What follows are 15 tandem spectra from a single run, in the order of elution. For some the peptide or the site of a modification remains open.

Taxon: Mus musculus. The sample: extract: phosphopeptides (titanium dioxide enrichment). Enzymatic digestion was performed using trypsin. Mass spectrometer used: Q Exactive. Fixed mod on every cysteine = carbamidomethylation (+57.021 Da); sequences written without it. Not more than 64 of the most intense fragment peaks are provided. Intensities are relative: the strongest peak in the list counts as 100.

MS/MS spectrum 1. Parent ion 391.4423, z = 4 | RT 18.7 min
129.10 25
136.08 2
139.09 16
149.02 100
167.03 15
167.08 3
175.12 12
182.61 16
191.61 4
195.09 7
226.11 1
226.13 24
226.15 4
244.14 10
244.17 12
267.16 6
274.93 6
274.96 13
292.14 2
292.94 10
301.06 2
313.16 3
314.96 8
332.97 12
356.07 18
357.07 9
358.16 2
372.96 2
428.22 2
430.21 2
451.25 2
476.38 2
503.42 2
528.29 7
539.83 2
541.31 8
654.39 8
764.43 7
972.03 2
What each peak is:
y1-H2O: 129.10
imm(Y): 136.08
b2-H2O: 226.13
y2-H2O: 226.15
b2: 244.14
y2: 244.17
b3-H3PO4: 313.16
y7^2+: 451.25
y9^2+: 528.29
y6: 764.43
Peptide: RSS[Phospho]PPGHYTQKPK
Conf.: strong
Also possible: RS[Phospho]SPPGHYTQKPK (very weak)
These differ only in where the modification sits.
Matched intensity: 25%; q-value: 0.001; Order taken from the database: R1-S2, S3-P4, P5-G6, Y8-K11, P12-K13

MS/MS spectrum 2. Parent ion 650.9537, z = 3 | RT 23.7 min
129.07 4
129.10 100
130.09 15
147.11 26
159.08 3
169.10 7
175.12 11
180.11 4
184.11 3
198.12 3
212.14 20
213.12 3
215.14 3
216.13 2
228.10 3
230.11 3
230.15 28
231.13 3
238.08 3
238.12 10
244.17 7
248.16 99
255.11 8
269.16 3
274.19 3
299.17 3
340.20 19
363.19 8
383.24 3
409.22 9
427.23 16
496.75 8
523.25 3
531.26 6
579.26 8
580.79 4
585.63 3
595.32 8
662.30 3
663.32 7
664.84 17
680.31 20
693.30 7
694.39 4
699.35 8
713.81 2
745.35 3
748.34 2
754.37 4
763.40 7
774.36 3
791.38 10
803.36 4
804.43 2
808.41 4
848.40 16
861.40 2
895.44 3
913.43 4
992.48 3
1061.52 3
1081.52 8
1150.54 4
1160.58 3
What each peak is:
b2: 129.07
y1-H2O: 129.10
y1-NH3: 130.09
y1: 147.11
internal GT: 159.08
internal PA: 169.10
internal SK-H2O: 198.12
internal SK: 216.13
b3: 230.11
y2-H2O: 230.15
y2-NH3: 231.13
y2: 248.16
b4-H2O: 340.20
y3: 363.19
b5-H3PO4: 427.23
y9^2+: 496.75
y10-H3PO4^2+: 531.26
y5: 579.26
y11-H3PO4^2+: 580.79
b7-H3PO4: 595.32
y6-H2O: 662.30
y13-H3PO4^2+: 664.84
y6: 680.31
b7: 693.30
b8-H3PO4: 694.39
y14-H3PO4^2+: 748.34
b8-H2O: 774.36
y7-NH3: 791.38
b16-H3PO4^2+: 803.36
y7: 808.41
y8: 895.44
y9: 992.48
y10-H3PO4: 1061.52
y11-H3PO4: 1160.58
Peptide: AGTKS[Phospho]PAVS[Phospho]PSKTSEDTK
Conf.: very strong
Also possible: nothing close
Matched intensity: 73%; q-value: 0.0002; Order taken from the database: A1-G2, K4-A7, V8-S9, S14-E15

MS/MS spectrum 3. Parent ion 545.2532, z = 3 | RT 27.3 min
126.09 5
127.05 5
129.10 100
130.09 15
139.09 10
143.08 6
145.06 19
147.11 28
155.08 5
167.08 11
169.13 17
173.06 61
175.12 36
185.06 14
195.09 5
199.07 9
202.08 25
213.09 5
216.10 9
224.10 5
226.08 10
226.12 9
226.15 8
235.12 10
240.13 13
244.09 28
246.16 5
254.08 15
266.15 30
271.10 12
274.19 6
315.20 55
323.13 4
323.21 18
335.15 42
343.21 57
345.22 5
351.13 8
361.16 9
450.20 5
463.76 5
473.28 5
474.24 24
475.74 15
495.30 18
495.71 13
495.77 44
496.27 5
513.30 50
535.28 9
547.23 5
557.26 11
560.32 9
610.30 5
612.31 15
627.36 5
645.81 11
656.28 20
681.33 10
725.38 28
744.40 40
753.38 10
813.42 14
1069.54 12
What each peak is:
y1-H2O: 129.10
y1-NH3: 130.09
y1: 147.11
b2-NH3: 185.06
b2: 202.08
b3-H3PO4: 271.10
y3: 315.20
y5: 513.30
y10^2+: 535.28
y7: 725.38
y10: 1069.54
Peptide: SNS[Phospho]PVSEKPDPTPAK
Conf.: very strong
Also possible: nothing close
Matched intensity: 31%; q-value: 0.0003; Order taken from the database: S1-N2, S3-V5, S6-K8, P9-D10, P11-T12, P13-A14

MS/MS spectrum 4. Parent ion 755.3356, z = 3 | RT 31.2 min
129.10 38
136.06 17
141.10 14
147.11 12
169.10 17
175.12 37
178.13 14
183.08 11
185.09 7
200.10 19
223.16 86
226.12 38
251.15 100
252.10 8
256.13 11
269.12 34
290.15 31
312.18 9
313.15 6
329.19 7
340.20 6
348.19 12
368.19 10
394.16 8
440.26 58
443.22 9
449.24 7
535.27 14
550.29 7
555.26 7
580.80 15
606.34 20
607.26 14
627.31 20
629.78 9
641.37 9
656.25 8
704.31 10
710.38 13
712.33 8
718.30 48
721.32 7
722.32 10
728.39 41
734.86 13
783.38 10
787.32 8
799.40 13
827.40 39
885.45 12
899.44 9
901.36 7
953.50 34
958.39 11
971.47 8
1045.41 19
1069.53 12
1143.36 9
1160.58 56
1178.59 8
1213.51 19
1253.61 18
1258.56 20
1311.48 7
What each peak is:
y1: 175.12
internal AAG: 200.10
internal PAS: 256.13
y2: 290.15
b7-H2O^2+: 312.18
internal SPQ: 313.15
y7-H3PO4^2+: 394.16
y12-H3PO4^2+: 607.26
b7: 641.37
y12^2+: 656.25
b8-H2O: 710.38
y6: 718.30
b8: 728.39
y7-H3PO4: 787.32
y8-H3PO4: 901.36
b10: 953.50
y9-H3PO4: 958.39
y10-H3PO4: 1045.41
y12-H3PO4: 1213.51
y12: 1311.48
Peptide: KLAAGAESPQPASGNS[Phospho]PSEDDR
Conf.: strong
Also possible: nothing close
Matched intensity: 30%; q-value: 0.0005; Order taken from the database: K1-E7, P9-Q10, P11-S16, P17-D20

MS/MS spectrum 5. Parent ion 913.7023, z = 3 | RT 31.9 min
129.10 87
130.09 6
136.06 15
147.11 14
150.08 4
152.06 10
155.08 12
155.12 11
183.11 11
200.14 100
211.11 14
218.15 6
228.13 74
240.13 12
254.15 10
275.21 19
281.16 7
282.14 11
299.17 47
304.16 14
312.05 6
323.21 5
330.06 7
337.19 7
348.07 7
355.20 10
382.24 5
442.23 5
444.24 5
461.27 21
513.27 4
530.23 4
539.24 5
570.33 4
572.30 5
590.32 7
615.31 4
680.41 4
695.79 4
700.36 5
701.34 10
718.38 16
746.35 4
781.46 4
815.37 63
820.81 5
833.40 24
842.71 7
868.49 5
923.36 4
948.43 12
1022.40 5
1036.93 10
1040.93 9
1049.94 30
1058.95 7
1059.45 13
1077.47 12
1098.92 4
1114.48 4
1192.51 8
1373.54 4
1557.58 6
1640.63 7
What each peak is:
y1-H2O: 129.10
y1-NH3: 130.09
y1: 147.11
internal PG: 155.08
a2: 200.14
b2-NH3: 211.11
b2: 228.13
b5-NH3^2+: 254.15
y2: 275.21
b3-H2O: 281.16
b3-NH3: 282.14
b3: 299.17
internal PGVT: 355.20
internal KPGV: 382.24
internal PGVTS: 442.23
y4-NH3: 444.24
y4: 461.27
y9-H2O^2+: 530.23
y9^2+: 539.24
y5-H2O: 572.30
y5: 590.32
b7: 680.41
y12-H3PO4^2+: 695.79
y6-H2O: 700.36
y6-NH3: 701.34
y6: 718.38
b8: 781.46
y7: 833.40
b9: 868.49
y8: 948.43
y9-H2O: 1059.45
y9: 1077.47
y10: 1192.51
Peptide: NLAKPGVTSTS[Phospho]DS[Phospho]EDEDDQEGEKK
Conf.: weak
Also possible: NLAKPGVTST[Phospho]SDS[Phospho]EDEDDQEGEKK (very weak); NLAKPGVTS[Phospho]TSDS[Phospho]EDEDDQEGEKK (very weak)
These differ only in where the modification sits.

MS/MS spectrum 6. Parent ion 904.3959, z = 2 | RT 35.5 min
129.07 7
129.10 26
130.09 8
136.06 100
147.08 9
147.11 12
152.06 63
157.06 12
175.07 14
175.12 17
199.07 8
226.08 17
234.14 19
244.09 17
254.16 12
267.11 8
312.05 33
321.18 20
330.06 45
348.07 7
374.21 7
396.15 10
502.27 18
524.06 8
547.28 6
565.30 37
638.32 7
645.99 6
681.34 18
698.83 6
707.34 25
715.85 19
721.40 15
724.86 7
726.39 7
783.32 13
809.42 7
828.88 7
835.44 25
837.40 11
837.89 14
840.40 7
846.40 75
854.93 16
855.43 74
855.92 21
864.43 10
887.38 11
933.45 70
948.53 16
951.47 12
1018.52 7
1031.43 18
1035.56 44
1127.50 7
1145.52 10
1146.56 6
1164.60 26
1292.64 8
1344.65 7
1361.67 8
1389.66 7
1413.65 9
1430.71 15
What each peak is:
y1-H2O: 129.10
y1-NH3: 130.09
a2: 147.08
y1: 147.11
b2-H2O: 157.06
b2: 175.07
y2: 234.14
b3-H2O: 244.09
y3: 321.18
y5-H2O: 547.28
y5: 565.30
y11-NH3^2+: 638.32
y12-H3PO4^2+: 681.34
y6: 721.40
y13-H3PO4^2+: 724.86
y7: 835.44
y8: 948.53
y9: 1035.56
b11-H3PO4: 1145.52
y10: 1164.60
Peptide: SSSSS[Phospho]QESLNRPFSSK
Conf.: strong
Also possible: nothing close
Matched intensity: 29%; Order taken from the database: S3-Q6, P12-F13

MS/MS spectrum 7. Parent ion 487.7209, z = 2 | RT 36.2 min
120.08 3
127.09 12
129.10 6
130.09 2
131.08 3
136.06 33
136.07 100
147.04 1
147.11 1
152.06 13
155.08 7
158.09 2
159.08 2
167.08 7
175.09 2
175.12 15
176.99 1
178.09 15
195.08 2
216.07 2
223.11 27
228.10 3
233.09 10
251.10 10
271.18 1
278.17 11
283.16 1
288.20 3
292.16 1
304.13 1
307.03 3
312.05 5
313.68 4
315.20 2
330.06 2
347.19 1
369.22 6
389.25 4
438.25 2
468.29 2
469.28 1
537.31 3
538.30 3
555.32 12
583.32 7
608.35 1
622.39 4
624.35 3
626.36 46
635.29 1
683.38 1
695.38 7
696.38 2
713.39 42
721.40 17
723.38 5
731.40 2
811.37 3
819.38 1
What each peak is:
internal SA-CO: 131.08
imm(Y): 136.07
y1-NH3: 158.09
internal SA: 159.08
y1: 175.12
a2: 223.11
b2-H2O: 233.09
b2: 251.10
y2-NH3: 271.18
y5-H3PO4^2+: 278.17
y2: 288.20
b3-H2O: 304.13
y6-H3PO4^2+: 313.68
y3: 389.25
y4-H2O: 468.29
y4-NH3: 469.28
y5-H3PO4: 555.32
y6-H3PO4: 626.36
y5-H2O: 635.29
y7-H3PO4: 713.39
y7: 811.37
Peptide: YSAS[Phospho]PTLR
Conf.: very strong
Also possible: nothing close
Matched intensity: 61%; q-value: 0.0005; Order taken from the database: A3-P5

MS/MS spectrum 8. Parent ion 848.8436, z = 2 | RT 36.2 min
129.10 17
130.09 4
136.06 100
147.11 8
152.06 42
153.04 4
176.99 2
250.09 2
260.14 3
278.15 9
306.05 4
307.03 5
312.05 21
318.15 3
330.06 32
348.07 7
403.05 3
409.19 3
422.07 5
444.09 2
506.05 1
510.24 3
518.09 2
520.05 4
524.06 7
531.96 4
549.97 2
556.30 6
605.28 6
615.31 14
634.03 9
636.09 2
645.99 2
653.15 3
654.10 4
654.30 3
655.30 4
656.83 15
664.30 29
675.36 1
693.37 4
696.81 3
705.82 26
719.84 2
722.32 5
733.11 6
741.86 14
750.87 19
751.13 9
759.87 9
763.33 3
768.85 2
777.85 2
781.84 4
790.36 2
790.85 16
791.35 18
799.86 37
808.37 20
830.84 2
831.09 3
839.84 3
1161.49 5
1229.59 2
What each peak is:
y1-H2O: 129.10
y1-NH3: 130.09
y1: 147.11
y2-H2O: 260.14
y2: 278.15
y3: 409.19
y4: 510.24
y12-H3PO4^2+: 615.31
y6: 654.30
y12-H2O^2+: 655.30
y12^2+: 664.30
y13-H3PO4^2+: 705.82
b6: 722.32
y8-H2O: 790.36
b7-H3PO4: 791.35
parent-H3PO4^2+: 799.86
y8: 808.37
parent-H2O^2+: 839.84
Peptide: TST[Phospho]PVRS[Phospho]PGGSTMMK
Conf.: strong
Also possible: nothing close
Matched intensity: 34%; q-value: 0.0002; Order taken from the database: T1-T3, P4-R6, P8-G9, G10-S11

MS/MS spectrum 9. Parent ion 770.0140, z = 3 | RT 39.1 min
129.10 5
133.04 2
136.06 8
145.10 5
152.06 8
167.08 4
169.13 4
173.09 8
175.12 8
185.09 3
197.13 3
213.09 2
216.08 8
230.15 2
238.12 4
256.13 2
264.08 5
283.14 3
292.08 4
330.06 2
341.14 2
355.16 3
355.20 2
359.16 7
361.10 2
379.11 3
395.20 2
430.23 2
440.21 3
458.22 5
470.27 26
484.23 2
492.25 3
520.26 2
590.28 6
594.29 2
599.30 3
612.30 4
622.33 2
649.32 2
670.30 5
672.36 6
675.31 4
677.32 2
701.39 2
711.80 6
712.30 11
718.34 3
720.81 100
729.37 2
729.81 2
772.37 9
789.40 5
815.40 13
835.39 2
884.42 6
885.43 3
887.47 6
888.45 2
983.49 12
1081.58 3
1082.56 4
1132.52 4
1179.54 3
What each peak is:
a2: 169.13
y1: 175.12
b2: 197.13
b4: 355.20
y4: 470.27
y8^2+: 484.23
y10^2+: 590.28
b9-H3PO4: 835.39
y10: 1179.54
Peptide: VPSAPGQES[Phospho]PVPDTKST[Phospho]PPTR
Conf.: very weak
Also possible: VPSAPGQES[Phospho]PVPDTKS[Phospho]TPPTR (very weak); VPSAPGQES[Phospho]PVPDT[Phospho]KSTPPTR (very weak); VPS[Phospho]APGQESPVPDTKST[Phospho]PPTR (very weak)
These differ only in where the modification sits.

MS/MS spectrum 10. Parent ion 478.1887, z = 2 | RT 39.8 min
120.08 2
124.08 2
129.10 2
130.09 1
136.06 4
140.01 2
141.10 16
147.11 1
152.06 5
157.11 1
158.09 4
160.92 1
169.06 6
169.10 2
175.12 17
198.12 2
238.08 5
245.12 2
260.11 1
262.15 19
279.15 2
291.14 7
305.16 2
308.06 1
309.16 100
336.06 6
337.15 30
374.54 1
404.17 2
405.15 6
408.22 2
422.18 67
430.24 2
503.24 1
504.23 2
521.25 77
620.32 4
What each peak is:
y1-H2O: 157.11
y1-NH3: 158.09
b2: 169.06
y1: 175.12
b3-H3PO4: 238.08
y2-NH3: 245.12
internal VC: 260.11
y2: 262.15
a3: 308.06
b3: 336.06
b4-H3PO4: 337.15
y3-H2O: 404.17
y3-NH3: 405.15
y3: 422.18
y4-H2O: 503.24
y4-NH3: 504.23
y4: 521.25
y5: 620.32
Peptide: [Gln->pyro-Glu]-QGS[Phospho]VVCSR
Conf.: very strong
Also possible: nothing close
Matched intensity: 62%; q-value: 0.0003; Order taken from the database: Q1-G2

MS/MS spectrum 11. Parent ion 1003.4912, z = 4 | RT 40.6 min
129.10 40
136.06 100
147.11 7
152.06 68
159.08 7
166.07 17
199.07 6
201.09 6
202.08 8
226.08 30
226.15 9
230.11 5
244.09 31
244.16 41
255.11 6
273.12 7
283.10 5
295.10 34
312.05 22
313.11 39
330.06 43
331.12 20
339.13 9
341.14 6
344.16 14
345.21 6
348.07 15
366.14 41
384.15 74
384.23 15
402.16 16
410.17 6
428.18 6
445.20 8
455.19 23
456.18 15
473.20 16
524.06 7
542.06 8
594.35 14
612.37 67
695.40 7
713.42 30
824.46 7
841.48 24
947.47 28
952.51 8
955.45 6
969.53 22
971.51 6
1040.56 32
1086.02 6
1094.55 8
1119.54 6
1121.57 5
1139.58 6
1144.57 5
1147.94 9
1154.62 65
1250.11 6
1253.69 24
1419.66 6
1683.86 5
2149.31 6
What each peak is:
y1-H2O: 129.10
y1: 147.11
internal SA: 159.08
internal NS: 202.08
b2-H2O: 226.08
y2-H2O: 226.15
internal QT: 230.11
b2: 244.09
y2: 244.16
internal NSA-H2O: 255.11
internal NSA: 273.12
b3-H2O: 313.11
b3: 331.12
y3: 345.21
b4-H2O: 384.15
y4-H2O: 384.23
b4: 402.16
a5: 445.20
b5-H2O: 455.19
b5-NH3: 456.18
b5: 473.20
y6-H2O: 594.35
y6: 612.37
y7-H2O: 695.40
y7: 713.42
y8: 841.48
y9-NH3: 952.51
y9: 969.53
y10: 1040.56
y11: 1154.62
y12: 1253.69
b15-H3PO4: 1419.66
Peptide: ENSAAPSPGRPQSAS[Phospho]PAKEEQKSETLVNAQQTPLGTPK
Conf.: very weak
Also possible: ENSAAPS[Phospho]PGRPQSASPAKEEQKSETLVNAQQTPLGTPK (very weak); ENSAAPSPGRPQS[Phospho]ASPAKEEQKSETLVNAQQTPLGTPK (very weak)
These differ only in where the modification sits.

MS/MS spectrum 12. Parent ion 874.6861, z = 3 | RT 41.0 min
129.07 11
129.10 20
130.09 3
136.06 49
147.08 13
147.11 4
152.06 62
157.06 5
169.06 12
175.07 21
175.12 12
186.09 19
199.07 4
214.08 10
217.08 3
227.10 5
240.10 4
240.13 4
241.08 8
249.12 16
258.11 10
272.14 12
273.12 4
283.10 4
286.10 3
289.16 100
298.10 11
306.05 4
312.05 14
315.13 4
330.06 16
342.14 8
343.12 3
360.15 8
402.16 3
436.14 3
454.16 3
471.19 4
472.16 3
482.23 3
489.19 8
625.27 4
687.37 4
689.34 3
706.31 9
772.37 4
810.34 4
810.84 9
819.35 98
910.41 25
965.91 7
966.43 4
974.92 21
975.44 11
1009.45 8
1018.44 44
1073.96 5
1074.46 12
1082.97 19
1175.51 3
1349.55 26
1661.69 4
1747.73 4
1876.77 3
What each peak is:
a2: 147.08
b2-H2O: 157.06
b2: 175.07
y1: 175.12
internal GQ: 186.09
internal ES-H2O: 199.07
b3-H2O: 214.08
internal ES: 217.08
internal PE: 227.10
internal QE-H2O: 240.10
internal QE: 258.11
y2-NH3: 272.14
internal SGQ: 273.12
y2: 289.16
internal GQE: 315.13
b4-H2O: 342.14
b4-NH3: 343.12
b4: 360.15
internal SGQE: 402.16
b5-H2O: 471.19
b5-NH3: 472.16
b5: 489.19
y11^2+: 706.31
y13-H2O^2+: 810.34
y13-NH3^2+: 810.84
y13^2+: 819.35
y15-H3PO4^2+: 910.41
y16-H3PO4^2+: 974.92
y17-H3PO4^2+: 1018.44
y18-H3PO4^2+: 1082.97
y20-H3PO4^2+: 1175.51
Peptide: SSGQESES[Phospho]IPEYTAEEEREDNR
Conf.: strong
Also possible: nothing close
Matched intensity: 59%; Order taken from the database: G3-Q4, S6-I9, P10-E11, Y12-D20

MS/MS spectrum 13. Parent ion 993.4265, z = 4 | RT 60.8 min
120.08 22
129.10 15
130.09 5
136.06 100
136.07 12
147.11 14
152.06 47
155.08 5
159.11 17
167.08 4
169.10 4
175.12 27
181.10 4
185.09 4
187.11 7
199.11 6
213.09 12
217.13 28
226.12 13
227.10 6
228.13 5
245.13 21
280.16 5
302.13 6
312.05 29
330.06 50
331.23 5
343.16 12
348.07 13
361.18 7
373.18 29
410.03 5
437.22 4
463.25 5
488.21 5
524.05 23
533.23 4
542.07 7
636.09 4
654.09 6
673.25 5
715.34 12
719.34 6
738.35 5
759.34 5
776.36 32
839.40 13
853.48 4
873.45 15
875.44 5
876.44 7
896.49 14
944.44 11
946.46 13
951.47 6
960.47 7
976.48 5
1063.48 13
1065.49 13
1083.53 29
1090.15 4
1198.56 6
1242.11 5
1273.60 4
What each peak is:
imm(F): 120.08
y1-H2O: 129.10
y1-NH3: 130.09
y1: 147.11
b2: 228.13
b3: 343.16
y4: 463.25
b6: 715.34
y7: 738.35
y8: 839.40
y10-H2O: 1065.49
y10: 1083.53
y11: 1198.56
Peptide: LNDPFQPFPGNDS[Phospho]PKEKDPDM[Oxidation]FCDPFTSSTTTNK
Conf.: strong
Also possible: nothing close
Matched intensity: 19%; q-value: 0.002; Order taken from the database: L1-N2, P4-Q6, P7-C23, P25-F26, S28-T30, T31-N33

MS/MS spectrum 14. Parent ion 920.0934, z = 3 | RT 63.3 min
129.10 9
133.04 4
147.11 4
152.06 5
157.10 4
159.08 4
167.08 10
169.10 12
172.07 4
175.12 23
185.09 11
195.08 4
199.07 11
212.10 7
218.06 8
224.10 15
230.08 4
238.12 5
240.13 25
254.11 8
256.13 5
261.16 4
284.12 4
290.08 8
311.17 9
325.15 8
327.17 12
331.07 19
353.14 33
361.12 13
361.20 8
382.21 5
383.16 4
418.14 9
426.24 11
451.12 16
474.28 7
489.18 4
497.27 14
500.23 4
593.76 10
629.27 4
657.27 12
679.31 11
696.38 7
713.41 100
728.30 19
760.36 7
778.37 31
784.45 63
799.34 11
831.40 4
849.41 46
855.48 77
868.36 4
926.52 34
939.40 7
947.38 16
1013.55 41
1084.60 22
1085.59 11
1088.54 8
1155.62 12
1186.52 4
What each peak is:
imm(C(cam)): 133.04
internal PS-CO: 157.10
internal SA: 159.08
b2-H3PO4: 167.08
internal AP: 169.10
y1: 175.12
internal PS: 185.09
internal GC: 218.06
b3-H3PO4: 224.10
internal PSA-H2O: 238.12
internal APA: 240.13
internal PSA: 256.13
internal PGE: 284.12
internal CE: 290.08
internal APAA: 311.17
internal PSAA: 327.17
b4-H3PO4: 353.14
internal CEA: 361.12
y2: 361.20
internal AGCE: 418.14
internal PSAAV: 426.24
b4: 451.12
y3: 474.28
internal PSAAVA: 497.27
b8-H3PO4: 679.31
y6-NH3: 696.38
y6: 713.41
b9-H3PO4: 778.37
y7: 784.45
b10-H3PO4: 849.41
y8: 855.48
y9: 926.52
b10: 947.38
y10: 1013.55
b13-H3PO4: 1088.54
y12: 1155.62
b13: 1186.52
Peptide: S[Phospho]PGEPSAAVAPAAAGCEAASAAAPAALWR
Conf.: very strong
Also possible: nothing close
Matched intensity: 77%; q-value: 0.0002; Order taken from the database: S1-E4, P5-A10, P11-A13, A14-E17, P24-A26

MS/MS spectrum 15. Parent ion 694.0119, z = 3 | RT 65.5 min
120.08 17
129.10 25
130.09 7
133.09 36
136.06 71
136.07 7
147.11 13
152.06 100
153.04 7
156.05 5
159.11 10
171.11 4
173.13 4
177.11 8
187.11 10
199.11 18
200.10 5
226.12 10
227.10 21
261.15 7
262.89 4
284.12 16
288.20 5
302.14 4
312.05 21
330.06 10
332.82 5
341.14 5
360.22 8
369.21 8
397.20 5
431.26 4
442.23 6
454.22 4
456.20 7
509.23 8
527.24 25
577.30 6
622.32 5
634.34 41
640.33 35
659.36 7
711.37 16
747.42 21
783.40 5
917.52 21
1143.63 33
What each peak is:
y1-H2O: 129.10
y1-NH3: 130.09
y1: 147.11
a2: 159.11
b2: 187.11
internal PEG: 284.12
internal PEGL: 397.20
b5-H3PO4: 456.20
b6-H3PO4: 527.24
y6: 634.34
b7-H3PO4: 640.33
b8-H3PO4: 711.37
y7: 747.42
y9: 917.52
y11: 1143.63
Peptide: SVS[Phospho]EAALAQPEGLLGTDTLK
Conf.: strong
Also possible: S[Phospho]VSEAALAQPEGLLGTDTLK (very weak)
These differ only in where the modification sits.
Matched intensity: 40%; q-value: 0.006; Order taken from the database: S1-V2, S3-Q9, P10-E11, G12-L13, G15-L19